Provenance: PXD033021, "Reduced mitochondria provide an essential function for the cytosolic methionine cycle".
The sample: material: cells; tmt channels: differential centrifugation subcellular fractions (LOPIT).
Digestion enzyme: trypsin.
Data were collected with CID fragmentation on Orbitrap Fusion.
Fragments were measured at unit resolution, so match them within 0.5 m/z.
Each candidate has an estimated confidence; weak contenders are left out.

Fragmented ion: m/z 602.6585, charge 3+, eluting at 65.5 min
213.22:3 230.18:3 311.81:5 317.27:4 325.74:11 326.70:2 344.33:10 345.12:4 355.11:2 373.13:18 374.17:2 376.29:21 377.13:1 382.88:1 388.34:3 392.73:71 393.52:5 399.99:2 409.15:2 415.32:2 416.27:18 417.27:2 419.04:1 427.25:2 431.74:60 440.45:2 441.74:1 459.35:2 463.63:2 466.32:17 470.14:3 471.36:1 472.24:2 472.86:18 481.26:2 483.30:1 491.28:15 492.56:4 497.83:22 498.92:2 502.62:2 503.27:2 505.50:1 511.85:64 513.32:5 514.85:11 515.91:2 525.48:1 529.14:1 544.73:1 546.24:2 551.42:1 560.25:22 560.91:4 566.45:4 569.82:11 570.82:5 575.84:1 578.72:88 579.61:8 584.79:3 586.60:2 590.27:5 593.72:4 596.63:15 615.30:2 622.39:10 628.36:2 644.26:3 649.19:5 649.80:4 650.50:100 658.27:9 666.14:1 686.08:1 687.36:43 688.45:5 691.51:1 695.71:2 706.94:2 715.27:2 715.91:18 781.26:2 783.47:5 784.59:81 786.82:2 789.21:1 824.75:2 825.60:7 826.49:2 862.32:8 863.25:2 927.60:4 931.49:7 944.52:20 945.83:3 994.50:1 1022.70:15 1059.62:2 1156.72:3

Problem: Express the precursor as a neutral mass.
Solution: Subtract 1.00728 from the m/z and multiply the result by 3: 1804.954 Da.

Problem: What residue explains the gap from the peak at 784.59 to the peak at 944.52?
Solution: The step is 159.93; cysteine (C) with carbamidomethylation has residue mass 160.03 and matches it.

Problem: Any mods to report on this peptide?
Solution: Yes: a TMT 6/10/11-plex tag on the N-terminus, carbamidomethylation on C7 and a TMT 6/10/11-plex tag on K12.

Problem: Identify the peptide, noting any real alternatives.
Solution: [+229.1629]-SVPHPDC[+57.0215]PPVDK[+229.1629]
Assignment confidence: firm, 99%

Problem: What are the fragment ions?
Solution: b1 = 317.27, b4++ = 325.74, y4++ = 344.33, y1 = 376.29, y1 13C = 377.13, a2 = 388.34, y5++ = 392.73, b2 = 416.27, b2 13C = 417.27, b6++ = 431.74, y6++ = 472.86, y2 = 491.28, b7++ = 511.85, b3 = 513.32, b8++ = 560.25, y8-H2O++ = 569.82, y8++ = 578.72, y3 = 590.27, precursor-H2O+++ = 596.63, a4 = 622.39, b4 = 650.50, b10++ = 658.27, y4 = 687.36, y4 13C = 688.45, b11++ = 715.91, y5 = 784.59, y6 = 944.52, b7 = 1022.70, y7 = 1059.62, y8 = 1156.72

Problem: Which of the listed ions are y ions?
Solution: y1, y2, y3, y4, y5, y6, y7 and y8.

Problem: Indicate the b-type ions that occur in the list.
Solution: b1, b2, b3, b4, b6, b7, b8, b10 and b11.